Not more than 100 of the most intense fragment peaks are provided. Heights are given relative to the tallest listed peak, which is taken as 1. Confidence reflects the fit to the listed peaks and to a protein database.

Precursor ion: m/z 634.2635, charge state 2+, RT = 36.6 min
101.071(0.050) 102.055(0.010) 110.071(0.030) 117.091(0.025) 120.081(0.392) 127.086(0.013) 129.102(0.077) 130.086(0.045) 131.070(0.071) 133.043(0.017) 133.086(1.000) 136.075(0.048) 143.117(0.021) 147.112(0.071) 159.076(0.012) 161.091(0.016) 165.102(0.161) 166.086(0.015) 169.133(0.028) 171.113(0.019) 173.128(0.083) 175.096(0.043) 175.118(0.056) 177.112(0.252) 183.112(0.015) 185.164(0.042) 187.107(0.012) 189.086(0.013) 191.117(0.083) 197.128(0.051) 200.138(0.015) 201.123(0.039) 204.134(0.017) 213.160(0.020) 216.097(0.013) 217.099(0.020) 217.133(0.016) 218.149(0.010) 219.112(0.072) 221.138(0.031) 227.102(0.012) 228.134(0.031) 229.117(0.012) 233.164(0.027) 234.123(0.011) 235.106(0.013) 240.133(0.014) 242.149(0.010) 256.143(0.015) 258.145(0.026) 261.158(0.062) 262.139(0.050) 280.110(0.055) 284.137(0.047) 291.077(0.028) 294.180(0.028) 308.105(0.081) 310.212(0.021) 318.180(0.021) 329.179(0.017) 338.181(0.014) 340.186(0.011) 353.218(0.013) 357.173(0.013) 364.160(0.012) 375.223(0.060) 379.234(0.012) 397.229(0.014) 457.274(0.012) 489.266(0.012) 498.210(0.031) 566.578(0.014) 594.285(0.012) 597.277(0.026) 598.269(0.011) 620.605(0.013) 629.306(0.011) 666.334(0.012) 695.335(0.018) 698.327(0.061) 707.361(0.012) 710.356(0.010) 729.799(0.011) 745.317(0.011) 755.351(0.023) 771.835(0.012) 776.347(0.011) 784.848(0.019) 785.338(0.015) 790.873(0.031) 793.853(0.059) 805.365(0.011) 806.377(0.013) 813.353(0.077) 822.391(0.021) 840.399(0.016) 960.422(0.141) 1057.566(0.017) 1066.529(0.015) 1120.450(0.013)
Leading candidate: FC(cam)FDTVC(cam)YR (very strong)
Calculated mass: 1266.5162 Da
Backbone bonds with an ion: 8 of 8
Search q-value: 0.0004
Neutral mass: 1266.512 Da
Order taken from the database: none
Peak identities:
y(1) +R 175.12
y(2) +Y 338.18
y(3) +C(cam) 498.21
y(4) +V 597.28
y(5) +T 698.33
y(6) +D 813.35
y(7) +F 960.42
y(8) +C(cam) 1120.45
b(2) +FC(cam) 308.11
a(2) 280.11
imm. F 120.08
imm. C(cam) 133.04
imm. Y 136.08

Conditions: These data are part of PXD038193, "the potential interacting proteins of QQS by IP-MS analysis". The sample derives from Arabidopsis thaliana. The sample: material: anthers; time: flower stage 12-15; genotype: QQS overexpression (35S:QQS-GFP); extract: anti-GFP immunoprecipitation. The digestion used trypsin. Measured on LTQ (HCD).